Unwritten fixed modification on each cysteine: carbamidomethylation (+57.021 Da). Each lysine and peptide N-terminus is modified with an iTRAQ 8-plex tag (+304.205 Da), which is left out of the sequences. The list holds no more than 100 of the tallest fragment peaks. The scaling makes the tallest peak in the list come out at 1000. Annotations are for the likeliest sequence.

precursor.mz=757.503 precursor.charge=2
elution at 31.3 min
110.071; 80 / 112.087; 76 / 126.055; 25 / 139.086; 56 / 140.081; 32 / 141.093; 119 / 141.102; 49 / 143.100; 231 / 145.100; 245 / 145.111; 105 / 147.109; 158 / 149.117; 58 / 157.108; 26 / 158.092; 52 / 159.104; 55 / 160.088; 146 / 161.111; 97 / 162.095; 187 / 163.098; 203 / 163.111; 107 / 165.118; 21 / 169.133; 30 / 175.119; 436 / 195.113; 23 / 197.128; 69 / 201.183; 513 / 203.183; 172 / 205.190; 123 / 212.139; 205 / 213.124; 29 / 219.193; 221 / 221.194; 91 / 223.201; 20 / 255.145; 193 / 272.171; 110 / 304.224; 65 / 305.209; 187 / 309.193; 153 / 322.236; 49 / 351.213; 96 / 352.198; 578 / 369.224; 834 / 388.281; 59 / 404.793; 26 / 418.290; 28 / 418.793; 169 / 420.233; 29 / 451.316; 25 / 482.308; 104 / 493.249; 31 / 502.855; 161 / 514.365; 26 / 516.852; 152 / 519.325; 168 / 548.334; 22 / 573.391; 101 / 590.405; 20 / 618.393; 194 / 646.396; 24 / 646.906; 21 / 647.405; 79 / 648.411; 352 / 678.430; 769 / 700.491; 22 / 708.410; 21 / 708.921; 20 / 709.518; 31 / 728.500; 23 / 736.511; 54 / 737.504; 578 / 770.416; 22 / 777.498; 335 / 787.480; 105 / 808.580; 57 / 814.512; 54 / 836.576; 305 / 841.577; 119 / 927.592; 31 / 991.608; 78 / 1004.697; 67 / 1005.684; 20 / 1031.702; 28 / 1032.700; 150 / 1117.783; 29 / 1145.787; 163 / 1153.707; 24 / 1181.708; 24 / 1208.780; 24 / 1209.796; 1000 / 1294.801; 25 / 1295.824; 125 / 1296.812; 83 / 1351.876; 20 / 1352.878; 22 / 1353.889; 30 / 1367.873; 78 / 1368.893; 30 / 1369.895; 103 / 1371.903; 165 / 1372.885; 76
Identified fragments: 175.119 y1 +R | 272.171 y2 +P | 369.224 y3 +P | 482.308 y4 +I | 678.430 y6 +PV | 777.498 y7 +V | 737.504 b1 +K | 836.576 b2 +V | 1032.700 b4 +PV | 516.852 b4^2 | 1145.787 b5 +I | 573.391 b5^2 | 157.108 y1-H2O | 158.092 y1-NH3 | 255.145 y2-NH3 | 351.213 y3-H2O | 352.198 y3-NH3 | 709.518 a1 | 808.580 a2 | 1117.783 a5 | 112.087 immonium R-NH3 | 305.209 intact tag
ID: KVPVIPPR
How sure: firm
Modified residues: only the fixed ones
Explained intensity: 41%
Backbone bonds with an ion: 6 of 7
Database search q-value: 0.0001
Species: Homo sapiens
Observed mass: 1512.991 Da
Stretches of unproven order: P3-V4

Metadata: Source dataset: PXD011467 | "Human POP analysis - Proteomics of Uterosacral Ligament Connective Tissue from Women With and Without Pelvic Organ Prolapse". Organism(s): Homo sapiens. The sample: material: uterosacral ligament connective tissue. For digestion, trypsin was used. The data come from Q Exactive.